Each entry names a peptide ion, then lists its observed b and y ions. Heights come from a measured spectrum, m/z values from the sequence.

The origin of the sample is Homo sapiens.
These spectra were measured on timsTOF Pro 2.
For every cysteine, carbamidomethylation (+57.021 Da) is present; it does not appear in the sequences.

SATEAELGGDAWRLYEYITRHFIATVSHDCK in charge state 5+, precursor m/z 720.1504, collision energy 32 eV
1. 260.124; 55 [b3]
2. 307.143; 43 [y2]
3. 389.167; 56 [b4]
4. 422.170; 46 [y3]
5. 460.204; 58 [b5]
6. 559.229; 32 [y4]
7. 589.246; 34 [b6]
8. 646.261; 55 [y5]
9. 702.330; 39 [b7]
10. 745.330; 55 [y6]
11. 846.377; 7 [y7]
12. 917.415; 9 [y8]
13. 988.986; 65 [y16^2]
14. 1030.499; 35 [y9]
15. 1070.518; 100 [y17^2]

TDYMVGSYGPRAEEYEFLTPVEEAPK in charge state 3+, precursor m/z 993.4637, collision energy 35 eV
1. 217.082; 16 [b2]
2. 244.166; 25 [y2]
3. 315.203; 26 [y3]
4. 380.145; 17 [b3]
5. 435.732; 26 [y8^2]
6. 444.245; 25 [y4]
7. 511.186; 39 [b4]
8. 565.808; 13 [y10^2]
9. 573.288; 28 [y5]
10. 610.254; 44 [b5]
11. 649.795; 26 [b12^2]
12. 667.276; 15 [b6]
13. 672.356; 22 [y6]
14. 711.861; 28 [y12^2]
15. 714.317; 15 [b13^2]
16. 754.308; 8 [b7]
17. 769.409; 100 [y7]
18. 776.383; 20 [y13^2]
19. 778.838; 26 [b14^2]
20. 840.904; 15 [y14^2]
21. 860.370; 29 [b15^2]
22. 870.457; 28 [y8]
23. 917.371; 13 [b8]
24. 924.891; 47 [b16^2]
25. 974.392; 5 [b9]
26. 983.541; 25 [y9]
27. 998.425; 44 [b17^2]
28. 1002.999; 26 [y17^2]
29. 1031.510; 49 [y18^2]
30. 1054.967; 43 [b18^2]
31. 1105.491; 47 [b19^2]
32. 1113.042; 23 [y19^2]
33. 1130.609; 12 [y10]
34. 1154.017; 28 [b20^2]
35. 1156.558; 28 [y20^2]
36. 1185.068; 37 [y21^2]
37. 1203.552; 21 [b21^2]
38. 1234.603; 24 [y22^2]
39. 1259.652; 14 [y11]
40. 1300.123; 36 [y23^2]
41. 1332.594; 18 [b23^2]
42. 1368.113; 11 [b24^2]
43. 1381.655; 19 [y24^2]
44. 1422.715; 15 [y12]
45. 1556.669; 16 [b14]

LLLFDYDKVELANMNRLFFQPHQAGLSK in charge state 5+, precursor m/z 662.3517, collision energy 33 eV
1. 227.175; 63 [b2]
2. 234.145; 36 [y2]
3. 340.259; 62 [b3]
4. 404.250; 50 [y4]
5. 419.233; 100 [y8^2]
6. 475.287; 45 [y5]
7. 554.308; 88 [b9^2]
8. 603.346; 59 [y6]
9. 740.405; 66 [y7]
10. 821.944; 59 [y14^2]
11. 837.458; 68 [y8]
12. 944.486; 41 [y16^2]
13. 1036.547; 59 [y18^2]

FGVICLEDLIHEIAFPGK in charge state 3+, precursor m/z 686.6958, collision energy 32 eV
1. 205.097; 33 [b2]
2. 301.187; 36 [y3]
3. 304.166; 100 [b3]
4. 381.213; 30 [y7^2]
5. 448.255; 20 [y4]
6. 449.743; 35 [y8^2]
7. 519.293; 10 [y5]
8. 577.280; 19 [b5]
9. 620.340; 40 [y11^2]
10. 649.334; 25 [b11^2]
11. 684.862; 35 [y12^2]
12. 713.855; 25 [b12^2]
13. 741.404; 61 [y13^2]
14. 761.419; 17 [y7]
15. 770.397; 14 [b13^2]
16. 805.916; 19 [b14^2]
17. 821.419; 69 [y14^2]
18. 877.961; 64 [y15^2]
19. 879.450; 16 [b15^2]
20. 898.478; 25 [y8]
21. 927.977; 23 [b16^2]
22. 934.434; 13 [b8]
23. 956.006; 49 [y17^2]
24. 956.487; 18 [b17^2]
25. 1011.562; 13 [y9]
26. 1047.518; 10 [b9]
27. 1124.646; 10 [y10]
28. 1239.673; 14 [y11]
29. 1368.716; 16 [y12]
30. 1481.800; 15 [y13]

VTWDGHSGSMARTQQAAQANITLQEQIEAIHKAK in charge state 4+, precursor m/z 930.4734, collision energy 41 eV
1. 483.304; 57 [y4]
2. 502.230; 71 [b4]
3. 519.309; 100 [y9^2]
4. 583.830; 31 [y10^2]
5. 647.859; 56 [y11^2]
6. 704.401; 85 [y12^2]
7. 783.342; 20 [b7]
8. 821.873; 90 [b15^2]
9. 857.392; 40 [b16^2]
10. 892.910; 60 [b17^2]
11. 1037.610; 29 [y9]
12. 1049.480; 49 [b20^2]
13. 1106.022; 39 [b21^2]
14. 1156.545; 31 [b22^2]